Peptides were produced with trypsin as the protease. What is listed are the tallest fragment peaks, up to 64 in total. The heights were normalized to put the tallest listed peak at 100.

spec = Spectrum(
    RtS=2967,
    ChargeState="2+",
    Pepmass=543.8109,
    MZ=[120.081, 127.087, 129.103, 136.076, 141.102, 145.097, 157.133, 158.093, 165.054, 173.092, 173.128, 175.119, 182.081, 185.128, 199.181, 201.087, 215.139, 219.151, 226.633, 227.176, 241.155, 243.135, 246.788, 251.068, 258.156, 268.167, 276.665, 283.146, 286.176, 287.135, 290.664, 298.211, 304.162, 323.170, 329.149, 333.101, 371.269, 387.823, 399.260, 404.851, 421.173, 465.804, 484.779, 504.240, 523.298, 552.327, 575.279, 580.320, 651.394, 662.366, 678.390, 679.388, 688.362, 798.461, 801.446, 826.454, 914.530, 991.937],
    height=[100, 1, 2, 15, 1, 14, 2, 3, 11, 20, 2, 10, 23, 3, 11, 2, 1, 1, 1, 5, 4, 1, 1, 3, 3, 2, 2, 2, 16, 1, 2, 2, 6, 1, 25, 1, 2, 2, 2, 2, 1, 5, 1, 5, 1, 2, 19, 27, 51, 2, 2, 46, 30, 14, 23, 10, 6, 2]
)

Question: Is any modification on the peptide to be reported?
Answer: No, none to report.

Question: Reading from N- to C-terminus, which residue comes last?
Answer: That is arginine (R).

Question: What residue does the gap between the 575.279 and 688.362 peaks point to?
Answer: The spacing of 113.083 matches leucine or isoleucine (L/I), whose residue mass is 113.084.

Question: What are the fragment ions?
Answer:
* 145.097 = a2
* 158.093 = y1-NH3
* 173.092 = b2
* 175.119 = y1
* 268.167 = b3-H2O
* 286.176 = b3
* 287.135 = y2-NH3
* 298.211 = internal AII
* 304.162 = y2
* 399.260 = b4
* 484.779 = y9-NH3^2
* 504.240 = y4
* 575.279 = y5
* 688.362 = y6
* 801.446 = y7
* 914.530 = y8

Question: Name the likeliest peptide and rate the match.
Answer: TAIIIAAEER
Assignment confidence: 99%

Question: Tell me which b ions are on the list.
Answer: b2, b3 and b4.

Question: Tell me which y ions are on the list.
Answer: y1, y2, y4, y5, y6, y7 and y8.

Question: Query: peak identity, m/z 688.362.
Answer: What appears at m/z 688.362 is y6, namely the last 6 residues (IAAEER), charge 1+.